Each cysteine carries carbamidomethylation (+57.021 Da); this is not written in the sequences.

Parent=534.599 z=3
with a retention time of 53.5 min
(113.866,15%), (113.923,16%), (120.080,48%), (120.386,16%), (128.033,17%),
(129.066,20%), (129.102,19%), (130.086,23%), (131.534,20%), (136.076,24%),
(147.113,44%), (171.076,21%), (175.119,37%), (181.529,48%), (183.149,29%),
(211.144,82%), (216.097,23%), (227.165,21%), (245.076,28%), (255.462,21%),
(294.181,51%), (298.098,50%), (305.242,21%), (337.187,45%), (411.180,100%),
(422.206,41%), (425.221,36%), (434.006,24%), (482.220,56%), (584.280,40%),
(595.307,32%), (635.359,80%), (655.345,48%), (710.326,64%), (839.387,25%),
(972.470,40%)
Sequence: CHLAIDEQPLMFK - 99%
PTMs: only the fixed ones | Calculated monoisotopic mass: 1600.7742 Da | Intensity explained: 56% | Taxon: Mus musculus | Precursor neutral mass: 1600.775 Da
Ions assigned: 411.180 b3 | 211.144 int. PL | 635.359 y5 | 710.326 b6 | 482.220 b4 | 294.181 y2 | 298.098 b2 | 120.080 Imm-F | 147.113 y1 | 425.221 y3 | 595.307 b5 | 183.149 int. PL-28 | 245.076 int. DE | 130.086 y1-17 | 129.102 y1-18

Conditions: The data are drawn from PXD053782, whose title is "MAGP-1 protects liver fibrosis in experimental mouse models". Sample source (organism): Mus musculus. Proteolytic enzyme: trypsin. MS/MS on LTQ Orbitrap Elite, fragmentation by HCD.